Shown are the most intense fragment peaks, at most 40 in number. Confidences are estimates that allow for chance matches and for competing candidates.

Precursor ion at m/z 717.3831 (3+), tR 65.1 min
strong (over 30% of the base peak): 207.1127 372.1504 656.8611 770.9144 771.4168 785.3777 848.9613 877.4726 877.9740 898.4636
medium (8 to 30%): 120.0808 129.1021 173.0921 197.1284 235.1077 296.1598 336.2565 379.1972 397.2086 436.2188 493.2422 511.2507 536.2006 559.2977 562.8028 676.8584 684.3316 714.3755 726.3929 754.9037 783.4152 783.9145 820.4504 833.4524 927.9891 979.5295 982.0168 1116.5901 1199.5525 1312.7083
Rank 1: (-17.03)-QIATGGVIDPVHSHRVPVDVA, 90%
Modified residues: cyclisation to pyroglutamate on the N-terminus; Theoretical neutral mass: 2149.1280 Da; Bond coverage: 9 of 20
Fragment annotation: {"AT internal": 173.0921, "a(2)": 197.1284, "b(2)-18": 207.1127, "b(3)": 296.1598, "b(4)-18": 379.1972, "b(4)": 397.2086, "b(5)-18": 436.2188, "b(6)-18": 493.2422, "b(6)": 511.2507, "y(12)^2": 656.8611, "y(13)^2": 714.3755, "y(14)^2": 770.9144, "y(14)^2 M+1": 771.4168, "y(15)^2": 820.4504, "y(16)^2": 848.9613, "y(17)^2": 877.4726, "y(17)^2 M+1": 877.9740, "y(18)^2": 927.9891, "y(9)": 979.5295, "y(10)": 1116.5901, "y(12)": 1312.7083}

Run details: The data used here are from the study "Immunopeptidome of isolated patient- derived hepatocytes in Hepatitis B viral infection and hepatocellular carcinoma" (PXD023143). Sample origin: Homo sapiens. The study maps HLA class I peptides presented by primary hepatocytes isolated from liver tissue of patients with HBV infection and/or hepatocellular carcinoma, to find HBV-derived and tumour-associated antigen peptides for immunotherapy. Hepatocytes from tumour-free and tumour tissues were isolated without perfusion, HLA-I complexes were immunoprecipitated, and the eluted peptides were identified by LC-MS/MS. Conditions of this sample: extract: HLA-I bound peptides (immunoprecipitation). Enzyme field: none; sample not digested. Recorded with HCD fragmentation (instrument: Orbitrap Fusion Lumos).